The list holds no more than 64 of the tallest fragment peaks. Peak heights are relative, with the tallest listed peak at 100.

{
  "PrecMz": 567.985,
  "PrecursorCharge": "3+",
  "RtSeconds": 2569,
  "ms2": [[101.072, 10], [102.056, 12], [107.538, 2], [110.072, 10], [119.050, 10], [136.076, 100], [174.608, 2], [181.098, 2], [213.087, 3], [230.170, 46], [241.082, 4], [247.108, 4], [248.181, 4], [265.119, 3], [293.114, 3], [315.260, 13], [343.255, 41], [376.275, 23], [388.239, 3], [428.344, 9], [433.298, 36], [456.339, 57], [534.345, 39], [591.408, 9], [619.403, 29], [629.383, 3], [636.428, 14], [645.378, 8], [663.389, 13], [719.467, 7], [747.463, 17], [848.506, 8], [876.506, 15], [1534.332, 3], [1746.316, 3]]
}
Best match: (+229.16)-LIYQEYETGK(+229.16) 99%
Mods: a TMT 6/10/11-plex tag on the N-terminus and a TMT 6/10/11-plex tag on K10; Molecular formula: C73[13C]8H126N14[15N]2O23; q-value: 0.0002; Neutral mass: 1700.933 Da
Peak identities: 101.072: immonium Q, 102.056: immonium E, 136.076: immonium Y, 230.170: cleaved tag, 265.119: int(EY-CO), 293.114: int(EY), 315.260: a1, 343.255: b1, 376.275: y1, 428.344: a2, 433.298: y2, 456.339: b2, 534.345: y3, 591.408: a3, 619.403: b3, 645.378: y4-H2O, 663.389: y4, 719.467: a4, 747.463: b4, 848.506: a5, 876.506: b5

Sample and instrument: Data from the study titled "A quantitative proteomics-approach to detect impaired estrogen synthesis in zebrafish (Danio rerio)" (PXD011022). The sample was obtained from Danio rerio. Sample details: material: liver; time: 21 days exposure. enzyme=trypsin. Instrument used: Q Exactive.